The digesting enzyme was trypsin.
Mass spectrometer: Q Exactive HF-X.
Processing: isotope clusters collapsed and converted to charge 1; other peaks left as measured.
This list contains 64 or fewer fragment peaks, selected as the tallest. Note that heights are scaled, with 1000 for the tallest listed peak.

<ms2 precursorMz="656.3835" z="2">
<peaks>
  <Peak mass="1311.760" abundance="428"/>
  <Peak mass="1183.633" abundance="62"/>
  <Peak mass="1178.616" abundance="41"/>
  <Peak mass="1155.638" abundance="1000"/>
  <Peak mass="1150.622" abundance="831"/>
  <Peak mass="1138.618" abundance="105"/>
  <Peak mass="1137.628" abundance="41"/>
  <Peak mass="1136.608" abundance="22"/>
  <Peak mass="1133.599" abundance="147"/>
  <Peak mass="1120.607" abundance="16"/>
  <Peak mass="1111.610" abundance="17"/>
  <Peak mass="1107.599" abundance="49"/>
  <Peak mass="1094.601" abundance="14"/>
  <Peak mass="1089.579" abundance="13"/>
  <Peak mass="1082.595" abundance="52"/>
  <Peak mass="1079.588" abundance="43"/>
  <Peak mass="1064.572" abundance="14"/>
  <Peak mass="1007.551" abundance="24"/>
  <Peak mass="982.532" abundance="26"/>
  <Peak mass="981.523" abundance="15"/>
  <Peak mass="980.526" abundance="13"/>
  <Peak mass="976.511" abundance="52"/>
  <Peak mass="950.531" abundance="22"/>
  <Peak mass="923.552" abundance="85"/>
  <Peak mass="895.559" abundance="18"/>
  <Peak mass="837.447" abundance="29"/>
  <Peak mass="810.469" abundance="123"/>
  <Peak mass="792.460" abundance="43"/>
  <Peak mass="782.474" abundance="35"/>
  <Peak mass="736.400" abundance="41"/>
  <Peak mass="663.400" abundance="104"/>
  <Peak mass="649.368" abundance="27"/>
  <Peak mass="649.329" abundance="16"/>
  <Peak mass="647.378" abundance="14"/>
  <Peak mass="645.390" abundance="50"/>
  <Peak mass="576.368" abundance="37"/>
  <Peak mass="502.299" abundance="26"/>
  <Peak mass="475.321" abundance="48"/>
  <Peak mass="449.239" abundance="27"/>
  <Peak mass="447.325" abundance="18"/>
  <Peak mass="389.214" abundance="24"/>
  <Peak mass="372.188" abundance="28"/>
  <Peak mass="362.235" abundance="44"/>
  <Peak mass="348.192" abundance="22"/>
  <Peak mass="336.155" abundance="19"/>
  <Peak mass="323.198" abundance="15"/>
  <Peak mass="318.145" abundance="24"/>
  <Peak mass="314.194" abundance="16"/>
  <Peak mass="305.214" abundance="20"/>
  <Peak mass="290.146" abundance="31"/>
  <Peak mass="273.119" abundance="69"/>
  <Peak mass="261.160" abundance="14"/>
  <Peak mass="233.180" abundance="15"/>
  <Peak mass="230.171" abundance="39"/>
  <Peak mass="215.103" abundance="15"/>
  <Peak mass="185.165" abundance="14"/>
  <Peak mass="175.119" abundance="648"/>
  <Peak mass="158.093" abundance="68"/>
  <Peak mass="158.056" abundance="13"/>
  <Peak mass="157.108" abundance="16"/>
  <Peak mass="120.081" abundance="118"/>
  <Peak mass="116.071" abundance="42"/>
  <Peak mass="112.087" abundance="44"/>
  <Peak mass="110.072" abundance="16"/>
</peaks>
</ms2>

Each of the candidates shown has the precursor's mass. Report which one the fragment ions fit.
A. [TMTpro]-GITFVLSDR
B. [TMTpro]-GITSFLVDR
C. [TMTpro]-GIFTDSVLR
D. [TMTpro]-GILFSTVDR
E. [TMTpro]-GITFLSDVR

[TMTpro]-GITSFLVDR, candidate B.

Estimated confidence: 99%
Fragment matches: y1 = 175.119, y2 = 290.146, y3 = 389.214, y4 = 502.299, y5 = 649.368, y6 = 736.400, y7 = 837.447, y8 = 950.531, b1 = 362.235, b2 = 475.321, b3 = 576.368, b4 = 663.400, b5 = 810.469, b6 = 923.552, y1-H2O = 157.108, y1-NH3 = 158.093, y2-NH3 = 273.119, y3-NH3 = 372.188, b4-H2O = 645.390, b5-H2O = 792.460, a2 = 447.325, a5 = 782.474, a6 = 895.559, precursor-H2O++ = 647.378, precursor = 1311.760, internal TSF-H2O = 318.145, internal TSF = 336.155, internal SFL = 348.192, internal ITSF = 449.239, imm. R-NH3 = 112.087, imm. F = 120.081, tag ion = 305.214